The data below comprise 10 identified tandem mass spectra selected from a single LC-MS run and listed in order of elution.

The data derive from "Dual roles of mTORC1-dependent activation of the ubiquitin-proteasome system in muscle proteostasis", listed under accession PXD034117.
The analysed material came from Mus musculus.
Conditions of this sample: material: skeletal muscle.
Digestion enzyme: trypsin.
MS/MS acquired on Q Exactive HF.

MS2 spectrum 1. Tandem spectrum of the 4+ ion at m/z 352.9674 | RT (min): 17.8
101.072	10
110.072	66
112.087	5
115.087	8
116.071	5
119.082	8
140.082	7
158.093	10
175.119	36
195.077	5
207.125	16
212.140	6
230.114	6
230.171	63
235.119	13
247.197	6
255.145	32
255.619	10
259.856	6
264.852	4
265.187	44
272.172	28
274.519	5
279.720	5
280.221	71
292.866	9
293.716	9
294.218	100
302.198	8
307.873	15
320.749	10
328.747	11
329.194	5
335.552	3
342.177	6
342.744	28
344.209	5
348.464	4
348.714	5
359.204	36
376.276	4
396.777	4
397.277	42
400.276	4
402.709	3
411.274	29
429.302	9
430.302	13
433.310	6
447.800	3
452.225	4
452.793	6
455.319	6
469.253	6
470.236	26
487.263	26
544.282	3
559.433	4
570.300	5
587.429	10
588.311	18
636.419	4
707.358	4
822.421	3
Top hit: [TMT6plex]-K[TMT6plex]PHTQSPR, confident
Modifications: a TMT 6/10/11-plex tag on the N-terminus and a TMT 6/10/11-plex tag on K1
Formula: C56[13C]8H107N17[15N]2O16
Monoisotopic mass: 1407.8352 Da
Precursor error: +3.7 ppm
Bond coverage: 7 of 7
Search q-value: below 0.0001
Precursor neutral mass: 1407.840 Da
Assigned peaks:
175.119 y1 +R
272.172 y2 +P
359.204 y3 +S
487.263 y4 +Q
588.311 y5 +T
822.421 y7 +PH
587.429 b1 +[TMT6plex]-K[TMT6plex]
294.218 b1(2+)
342.744 b2(2+) +P
411.274 b3(2+) +H
274.519 b3(3+)
158.093 y1-NH3
255.145 y2-NH3
342.177 y3-NH3
469.253 y4-H2O
470.236 y4-NH3
570.300 y5-H2O
707.358 y6-H2O
402.709 y7-H2O(2+)
452.793 b4-H2O(2+)
559.433 a1
348.464 precursor-H2O(4+)
207.125 int PH-CO
230.114 int TQ
235.119 int PH
101.072 Q immonium
110.072 H immonium
112.087 R-NH3 immonium
230.171 cleaved tag
348.714 precursor-H2O(4+)+i

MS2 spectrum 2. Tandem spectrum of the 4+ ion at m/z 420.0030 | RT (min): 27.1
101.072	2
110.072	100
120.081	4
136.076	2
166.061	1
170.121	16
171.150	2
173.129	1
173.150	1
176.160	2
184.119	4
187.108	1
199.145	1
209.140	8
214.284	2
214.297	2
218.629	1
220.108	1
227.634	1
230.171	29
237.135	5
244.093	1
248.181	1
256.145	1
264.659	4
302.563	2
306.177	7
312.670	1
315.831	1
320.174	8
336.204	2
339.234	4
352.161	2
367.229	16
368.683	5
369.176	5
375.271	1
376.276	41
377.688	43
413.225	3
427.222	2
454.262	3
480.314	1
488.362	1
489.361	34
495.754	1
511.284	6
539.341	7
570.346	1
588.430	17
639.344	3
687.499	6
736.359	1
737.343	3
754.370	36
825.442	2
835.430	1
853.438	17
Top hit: [TMT6plex]-HSGQDVHVVLK[TMT6plex], confident
Modifications: a TMT 6/10/11-plex tag on the N-terminus and a TMT 6/10/11-plex tag on K11
Formula: C69[13C]8H127N19[15N]2O20
Monoisotopic mass: 1675.9775 Da
Precursor error: +3.2 ppm
Bond coverage: 10 of 10
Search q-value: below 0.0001
Precursor neutral mass: 1675.983 Da
Assigned peaks:
376.276 y1 +K[TMT6plex]
489.361 y2 +L
588.430 y3 +V
687.499 y4 +V
367.229 b1 +[TMT6plex]-H
184.119 b1(2+)
454.262 b2 +S
227.634 b2(2+)
511.284 b3 +G
256.145 b3(2+)
639.344 b4 +Q
320.174 b4(2+)
754.370 b5 +D
377.688 b5(2+)
853.438 b6 +V
427.222 b6(2+)
495.754 b7(2+) +H
218.629 b2-H2O(2+)
736.359 b5-H2O
737.343 b5-NH3
368.683 b5-H2O(2+)
369.176 b5-NH3(2+)
835.430 b6-H2O
339.234 a1
825.442 a6
171.150 int VV-CO
199.145 int VV
209.140 int VH-CO
237.135 int VH
244.093 int QD
336.204 int VHV
352.161 int DVH
101.072 Q immonium
110.072 H immonium
230.171 cleaved tag

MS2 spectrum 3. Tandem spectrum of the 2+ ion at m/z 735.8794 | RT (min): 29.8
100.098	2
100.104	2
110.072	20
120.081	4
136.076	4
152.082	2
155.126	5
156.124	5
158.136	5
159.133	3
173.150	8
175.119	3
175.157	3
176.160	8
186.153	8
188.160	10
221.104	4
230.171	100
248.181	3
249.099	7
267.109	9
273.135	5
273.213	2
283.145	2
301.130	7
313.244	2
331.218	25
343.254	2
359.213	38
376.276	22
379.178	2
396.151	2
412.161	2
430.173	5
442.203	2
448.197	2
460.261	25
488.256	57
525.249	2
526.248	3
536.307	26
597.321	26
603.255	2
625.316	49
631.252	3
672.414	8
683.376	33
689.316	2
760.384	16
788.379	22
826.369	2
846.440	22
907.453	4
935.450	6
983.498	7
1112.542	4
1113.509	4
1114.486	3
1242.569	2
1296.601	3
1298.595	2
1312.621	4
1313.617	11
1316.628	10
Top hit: [TMT6plex]-EEHYFC[Carbamidomethyl]K[TMT6plex], confident
Modifications: a TMT 6/10/11-plex tag on the N-terminus, carbamidomethylation on C6 and a TMT 6/10/11-plex tag on K7
Formula: C61[13C]8H101N13[15N]2O18S
Monoisotopic mass: 1469.7379 Da
Precursor error: +4.3 ppm
Bond coverage: 6 of 6
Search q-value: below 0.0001
Precursor neutral mass: 1469.744 Da
Assigned peaks:
376.276 y1 +K[TMT6plex]
536.307 y2 +C[Carbamidomethyl]
683.376 y3 +F
846.440 y4 +Y
983.498 y5 +H
1112.542 y6 +E
359.213 b1 +[TMT6plex]-E
488.256 b2 +E
625.316 b3 +H
788.379 b4 +Y
935.450 b5 +F
331.218 a1
460.261 a2
597.321 a3
760.384 a4
907.453 a5
249.099 int EH-H2O
267.109 int EH
273.135 int HY-CO
301.130 int HY
412.161 int EHY-H2O
430.173 int EHY
448.197 int HYF
110.072 H immonium
120.081 F immonium
136.076 Y immonium
230.171 cleaved tag

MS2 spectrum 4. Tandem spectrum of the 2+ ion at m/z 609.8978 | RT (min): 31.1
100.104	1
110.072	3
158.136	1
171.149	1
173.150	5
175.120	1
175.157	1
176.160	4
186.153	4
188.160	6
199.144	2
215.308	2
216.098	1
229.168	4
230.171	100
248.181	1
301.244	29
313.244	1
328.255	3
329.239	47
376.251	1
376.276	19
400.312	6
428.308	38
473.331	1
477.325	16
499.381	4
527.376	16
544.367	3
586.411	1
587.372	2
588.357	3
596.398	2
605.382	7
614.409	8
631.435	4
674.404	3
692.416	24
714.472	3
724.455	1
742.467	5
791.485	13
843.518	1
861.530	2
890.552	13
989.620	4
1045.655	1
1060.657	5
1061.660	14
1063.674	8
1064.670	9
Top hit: [TMT6plex]-VVVSQTK[TMT6plex], confident
Modifications: a TMT 6/10/11-plex tag on the N-terminus and a TMT 6/10/11-plex tag on K7
Formula: C49[13C]8H101N11[15N]2O15
Monoisotopic mass: 1217.7749 Da
Precursor error: +5.0 ppm
Bond coverage: 6 of 6
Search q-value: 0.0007
Precursor neutral mass: 1217.781 Da
Assigned peaks:
376.276 y1 +K[TMT6plex]
477.325 y2 +T
605.382 y3 +Q
692.416 y4 +S
791.485 y5 +V
890.552 y6 +V
329.239 b1 +[TMT6plex]-V
428.308 b2 +V
527.376 b3 +V
614.409 b4 +S
742.467 b5 +Q
843.518 b6 +T
587.372 y3-H2O
588.357 y3-NH3
674.404 y4-H2O
596.398 b4-H2O
724.455 b5-H2O
301.244 a1
400.312 a2
499.381 a3
586.411 a4
714.472 a5
171.149 int VV-CO
199.144 int VV
216.098 int SQ
230.171 cleaved tag

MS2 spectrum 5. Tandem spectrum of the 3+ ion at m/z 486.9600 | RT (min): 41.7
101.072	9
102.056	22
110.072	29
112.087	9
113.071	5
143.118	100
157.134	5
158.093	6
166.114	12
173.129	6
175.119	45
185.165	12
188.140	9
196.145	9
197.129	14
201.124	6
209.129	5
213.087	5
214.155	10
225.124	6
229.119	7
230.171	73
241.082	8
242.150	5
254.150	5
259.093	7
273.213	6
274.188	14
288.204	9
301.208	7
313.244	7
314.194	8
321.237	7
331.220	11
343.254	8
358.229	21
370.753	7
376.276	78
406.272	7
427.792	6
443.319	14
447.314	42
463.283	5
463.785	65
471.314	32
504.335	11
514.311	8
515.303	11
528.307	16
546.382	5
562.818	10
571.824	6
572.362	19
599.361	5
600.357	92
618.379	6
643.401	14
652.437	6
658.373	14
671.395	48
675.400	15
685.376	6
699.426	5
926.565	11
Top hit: [TMT6plex]-AGLEAIGNQK[TMT6plex], fairly confident
Modifications: a TMT 6/10/11-plex tag on the N-terminus and a TMT 6/10/11-plex tag on K10
Formula: C58[13C]8H113N15[15N]2O19
Monoisotopic mass: 1457.8608 Da
Precursor error: -1.8 ppm
Bond coverage: 9 of 9
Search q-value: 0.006
Precursor neutral mass: 1457.858 Da
Assigned peaks:
376.276 y1 +K[TMT6plex]
504.335 y2 +Q
618.379 y3 +N
675.400 y4 +G
301.208 b1 +[TMT6plex]-A
358.229 b2 +G
471.314 b3 +L
600.357 b4 +E
671.395 b5 +A
658.373 y4-NH3
273.213 a1
443.319 a3
572.362 a4
643.401 a5
242.150 int AIG
101.072 Q immonium
102.056 E immonium
230.171 cleaved tag

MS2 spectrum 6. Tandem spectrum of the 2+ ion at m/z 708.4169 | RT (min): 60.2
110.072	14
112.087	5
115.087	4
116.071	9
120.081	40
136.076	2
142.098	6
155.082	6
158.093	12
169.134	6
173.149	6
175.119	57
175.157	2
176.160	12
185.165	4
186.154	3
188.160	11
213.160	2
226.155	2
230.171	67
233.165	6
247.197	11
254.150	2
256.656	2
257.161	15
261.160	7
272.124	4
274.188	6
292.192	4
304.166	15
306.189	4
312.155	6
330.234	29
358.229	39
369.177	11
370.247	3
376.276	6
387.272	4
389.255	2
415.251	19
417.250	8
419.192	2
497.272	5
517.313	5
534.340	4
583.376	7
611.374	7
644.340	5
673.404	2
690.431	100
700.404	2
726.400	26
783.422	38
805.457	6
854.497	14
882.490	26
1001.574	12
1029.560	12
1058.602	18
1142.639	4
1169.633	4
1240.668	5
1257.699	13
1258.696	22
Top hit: [TMT6plex]-QGPVDGVFLVR, confident
Modifications: a TMT 6/10/11-plex tag on the N-terminus
Formula: C62[13C]4H107N16[15N]O17
Monoisotopic mass: 1414.8135 Da
Precursor error: +4.0 ppm
Bond coverage: 9 of 10
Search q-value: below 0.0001
Precursor neutral mass: 1414.819 Da
Assigned peaks:
175.119 y1 +R
274.188 y2 +V
387.272 y3 +L
534.340 y4 +F
690.431 y6 +GV
805.457 y7 +D
1001.574 y9 +PV
1058.602 y10 +G
358.229 b1 +[TMT6plex]-Q
415.251 b2 +G
611.374 b4 +PV
726.400 b5 +D
783.422 b6 +G
882.490 b7 +V
1029.560 b8 +F
1142.639 b9 +L
158.093 y1-NH3
257.161 y2-NH3
370.247 y3-NH3
517.313 y4-NH3
673.404 y6-NH3
330.234 a1
583.376 a4
854.497 a7
155.082 int GP
185.165 int LV-CO
213.160 int LV
233.165 int FL-CO
254.150 int GPV
261.160 int FL
272.124 int VDG
304.166 int GVF
312.155 int PVD
369.177 int GPVD
417.250 int GVFL
419.192 int DGVF
112.087 R-NH3 immonium
120.081 F immonium
230.171 cleaved tag

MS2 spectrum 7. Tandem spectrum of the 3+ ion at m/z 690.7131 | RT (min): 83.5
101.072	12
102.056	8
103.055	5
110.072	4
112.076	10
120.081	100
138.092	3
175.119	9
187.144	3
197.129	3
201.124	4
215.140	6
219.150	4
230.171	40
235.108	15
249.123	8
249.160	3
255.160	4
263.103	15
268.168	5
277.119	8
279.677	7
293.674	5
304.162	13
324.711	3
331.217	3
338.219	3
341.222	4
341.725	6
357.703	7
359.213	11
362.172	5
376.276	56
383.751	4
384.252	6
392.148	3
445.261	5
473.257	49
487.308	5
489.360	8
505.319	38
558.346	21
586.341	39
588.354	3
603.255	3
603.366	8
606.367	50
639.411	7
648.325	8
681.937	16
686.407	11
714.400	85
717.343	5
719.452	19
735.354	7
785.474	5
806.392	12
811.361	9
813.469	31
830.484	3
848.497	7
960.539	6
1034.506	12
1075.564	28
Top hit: [TMT6plex]-ENIQVFDFELTEK[TMT6plex], confident
Modifications: a TMT 6/10/11-plex tag on the N-terminus and a TMT 6/10/11-plex tag on K13
Formula: C89[13C]8H150N18[15N]2O29
Monoisotopic mass: 2069.1087 Da
Precursor error: +4.2 ppm
Bond coverage: 12 of 12
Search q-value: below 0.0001
Precursor neutral mass: 2069.117 Da
Assigned peaks:
376.276 y1 +K[TMT6plex]
505.319 y2 +E
606.367 y3 +T
719.452 y4 +L
848.497 y5 +E
359.213 b1 +[TMT6plex]-E
473.257 b2 +N
586.341 b3 +I
714.400 b4 +Q
813.469 b5 +V
960.539 b6 +F
1075.564 b7 +D
487.308 y2-H2O
588.354 y3-H2O
830.484 y5-H2O
331.217 a1
445.261 a2
558.346 a3
686.407 a4
785.474 a5
187.144 int LT-CO
197.129 int LT-H2O
215.140 int LT
235.108 int FD-CO
249.123 int FE-CO
263.103 int FD
277.119 int FE
362.172 int VFD
392.148 int DFE
101.072 Q immonium
102.056 E immonium
120.081 F immonium
230.171 cleaved tag

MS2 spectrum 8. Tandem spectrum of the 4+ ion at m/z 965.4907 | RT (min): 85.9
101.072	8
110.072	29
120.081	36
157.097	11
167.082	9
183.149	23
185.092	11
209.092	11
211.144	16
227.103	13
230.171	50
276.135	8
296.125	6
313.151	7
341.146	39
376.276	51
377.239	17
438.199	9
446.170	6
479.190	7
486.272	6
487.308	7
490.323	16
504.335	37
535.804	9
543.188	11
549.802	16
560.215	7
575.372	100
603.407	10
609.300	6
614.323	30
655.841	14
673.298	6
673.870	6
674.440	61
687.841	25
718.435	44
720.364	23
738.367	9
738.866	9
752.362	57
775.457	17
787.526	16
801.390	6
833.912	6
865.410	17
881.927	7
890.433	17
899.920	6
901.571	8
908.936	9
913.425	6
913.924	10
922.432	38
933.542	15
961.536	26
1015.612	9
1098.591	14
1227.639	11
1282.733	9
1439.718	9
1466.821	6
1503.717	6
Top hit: [TMT6plex]-FILDGWHEM[Oxidation]EPENPLFQPSPSM[Oxidation]NNLVAQK[TMT6plex], confident
Modifications: a TMT 6/10/11-plex tag on the N-terminus, oxidation on M9, oxidation on M22 and a TMT 6/10/11-plex tag on K29
Formula: C168[13C]8H266N40[15N]2O51S2
Monoisotopic mass: 3857.9163 Da
Precursor error: +4.5 ppm
Bond coverage: 20 of 28
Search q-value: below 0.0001
Precursor neutral mass: 3857.934 Da
Assigned peaks:
376.276 y1 +K[TMT6plex]
504.335 y2 +Q
575.372 y3 +A
674.440 y4 +V
787.526 y5 +L
901.571 y6 +N
1015.612 y7 +N
673.870 y10(2+) +PSM[Oxidation]
377.239 b1 +[TMT6plex]-F
490.323 b2 +I
603.407 b3 +L
718.435 b4 +D
775.457 b5 +G
961.536 b6 +W
1098.591 b7 +H
549.802 b7(2+)
1227.639 b8 +E
614.323 b8(2+)
687.841 b9(2+) +M[Oxidation]
1503.717 b10 +E
752.362 b10(2+)
865.410 b12(2+) +PE
922.432 b13(2+) +N
487.308 y2-NH3
1282.733 y10-CH4SO
1466.821 y12-CH4SO
1439.718 b10-CH4SO
913.425 b13-H2O(2+)
913.924 b13-NH3(2+)
933.542 a6
157.097 int PS-CO
167.082 int PS-H2O
183.149 int PL-CO
185.092 int PS
209.092 int EP-H2O
211.144 int PL
227.103 int EP
276.135 int FQ
313.151 int QPS
341.146 int PEN
438.199 int PENP
446.170 int PSM[Oxidation]N
486.272 int PLFQ
543.188 int HEM[Oxidation]E
560.215 int PSM[Oxidation]NN
673.298 int PSM[Oxidation]NNL
101.072 Q immonium
110.072 H immonium
120.081 F immonium
230.171 cleaved tag

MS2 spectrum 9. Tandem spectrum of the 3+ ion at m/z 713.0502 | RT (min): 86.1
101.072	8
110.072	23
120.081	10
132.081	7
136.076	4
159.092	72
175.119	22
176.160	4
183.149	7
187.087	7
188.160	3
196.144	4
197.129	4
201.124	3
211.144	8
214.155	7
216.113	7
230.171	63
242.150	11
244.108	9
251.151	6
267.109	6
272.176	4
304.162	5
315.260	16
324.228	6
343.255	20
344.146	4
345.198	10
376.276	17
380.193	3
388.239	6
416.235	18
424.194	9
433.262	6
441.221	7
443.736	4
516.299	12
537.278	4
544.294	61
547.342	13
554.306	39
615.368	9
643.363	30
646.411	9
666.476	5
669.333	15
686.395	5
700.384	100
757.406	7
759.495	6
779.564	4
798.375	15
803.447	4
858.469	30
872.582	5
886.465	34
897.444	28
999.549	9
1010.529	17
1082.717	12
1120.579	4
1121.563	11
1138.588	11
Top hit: [TMT6plex]-DAQVGWIQIVEDLHER, confident
Modifications: a TMT 6/10/11-plex tag on the N-terminus
Formula: C92[13C]4H150N25[15N]O29
Monoisotopic mass: 2136.1167 Da
Precursor error: +5.7 ppm
Bond coverage: 15 of 15
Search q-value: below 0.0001
Precursor neutral mass: 2136.129 Da
Assigned peaks:
175.119 y1 +R
304.162 y2 +E
441.221 y3 +H
554.306 y4 +L
669.333 y5 +D
798.375 y6 +E
897.444 y7 +V
1010.529 y8 +I
1138.588 y9 +Q
345.198 b1 +[TMT6plex]-D
416.235 b2 +A
544.294 b3 +Q
643.363 b4 +V
700.384 b5 +G
886.465 b6 +W
999.549 b7 +I
424.194 y3-NH3
537.278 y4-NH3
1120.579 y9-H2O
1121.563 y9-NH3
388.239 a2
516.299 a3
615.368 a4
858.469 a6
214.155 int IQ-CO
216.113 int GW-CO
242.150 int IQ
244.108 int GW
251.151 int LH
267.109 int HE
344.146 int VED
380.193 int LHE
101.072 Q immonium
110.072 H immonium
159.092 W immonium
230.171 cleaved tag

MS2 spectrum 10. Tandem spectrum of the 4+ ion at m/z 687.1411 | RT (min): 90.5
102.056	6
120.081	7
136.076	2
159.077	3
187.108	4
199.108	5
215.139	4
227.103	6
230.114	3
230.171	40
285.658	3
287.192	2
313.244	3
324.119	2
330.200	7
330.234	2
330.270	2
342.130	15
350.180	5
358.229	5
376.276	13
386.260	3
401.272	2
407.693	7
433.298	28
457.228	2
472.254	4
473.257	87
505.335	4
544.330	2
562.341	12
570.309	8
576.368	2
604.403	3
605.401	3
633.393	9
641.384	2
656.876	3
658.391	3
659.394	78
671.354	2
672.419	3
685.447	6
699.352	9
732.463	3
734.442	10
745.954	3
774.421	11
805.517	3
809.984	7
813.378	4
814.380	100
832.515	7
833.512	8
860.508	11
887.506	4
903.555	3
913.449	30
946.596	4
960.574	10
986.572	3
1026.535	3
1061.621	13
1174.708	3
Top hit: [TMT6plex]-GADPEDVITGAFK[TMT6plex]VLDPEGK[TMT6plex], confident
Modifications: a TMT 6/10/11-plex tag on the N-terminus, a TMT 6/10/11-plex tag on K13 and a TMT 6/10/11-plex tag on K20
Formula: C115[13C]12H204N25[15N]3O38
Monoisotopic mass: 2744.5205 Da
Precursor error: +5.4 ppm
Bond coverage: 18 of 19
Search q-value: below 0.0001
Precursor neutral mass: 2744.535 Da
Assigned peaks:
376.276 y1 +K[TMT6plex]
433.298 y2 +G
562.341 y3 +E
659.394 y4 +P
330.200 y4(2+)
774.421 y5 +D
887.506 y6 +L
986.572 y7 +V
672.419 y8(2+) +K[TMT6plex]
745.954 y9(2+) +F
809.984 y11(2+) +GA
860.508 y12(2+) +T
287.192 b1 +[TMT6plex]-G
358.229 b2 +A
473.257 b3 +D
570.309 b4 +P
699.352 b5 +E
814.380 b6 +D
913.449 b7 +V
1026.535 b8 +I
544.330 y3-H2O
641.384 y4-H2O
330.234 a2
671.354 a5
159.077 int TG
199.108 int PE-CO
215.139 int IT
227.103 int PE
230.114 int TGA
324.119 int DPE-H2O
342.130 int DPE
457.228 int EDVI
505.335 int FK[TMT6plex]
576.368 int AFK[TMT6plex]
604.403 int FK[TMT6plex]V
633.393 int GAFK[TMT6plex]
685.447 int K[TMT6plex]VLD
102.056 E immonium
120.081 F immonium
230.171 cleaved tag